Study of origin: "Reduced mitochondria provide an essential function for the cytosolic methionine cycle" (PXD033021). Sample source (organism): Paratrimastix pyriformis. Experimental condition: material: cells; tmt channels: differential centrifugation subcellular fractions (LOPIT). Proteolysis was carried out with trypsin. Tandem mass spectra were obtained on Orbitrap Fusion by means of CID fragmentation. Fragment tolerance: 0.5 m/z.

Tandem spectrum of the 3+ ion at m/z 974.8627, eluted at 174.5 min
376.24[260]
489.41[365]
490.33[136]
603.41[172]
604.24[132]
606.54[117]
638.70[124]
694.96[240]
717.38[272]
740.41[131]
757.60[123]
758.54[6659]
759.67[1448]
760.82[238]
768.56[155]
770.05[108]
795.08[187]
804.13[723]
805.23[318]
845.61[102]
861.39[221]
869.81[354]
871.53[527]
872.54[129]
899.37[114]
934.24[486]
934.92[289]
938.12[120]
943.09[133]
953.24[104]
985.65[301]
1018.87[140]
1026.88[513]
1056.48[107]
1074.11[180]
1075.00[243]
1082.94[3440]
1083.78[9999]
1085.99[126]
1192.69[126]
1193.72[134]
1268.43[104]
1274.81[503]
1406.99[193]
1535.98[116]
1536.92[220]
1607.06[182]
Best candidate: [TMT6plex]-FLLNSPW[Trp->Kynurenin]TTIEAMEANLPGDLK[TMT6plex] (confidence 0.85)
Molecular formula: C127[13C]8H214N28[15N]2O39S
Calculated mass: 2921.5614 Da
Precursor error: +1.7 ppm
Matched intensity: 50%
Cleavages seen: 9 of 21
Observed mass: 2921.566 Da
Order not shown by the fragments: F1-N4, S5-A12, P18-D20
Fragment ions:
376.24 y1
489.41 y2
717.38 b4
758.54 y5
759.67 y5 13C
804.13 b12++
869.81 b13++
871.53 y6
872.54 y6 13C
934.24 b14++
985.65 y7
1026.88 b16++
1082.94 b17++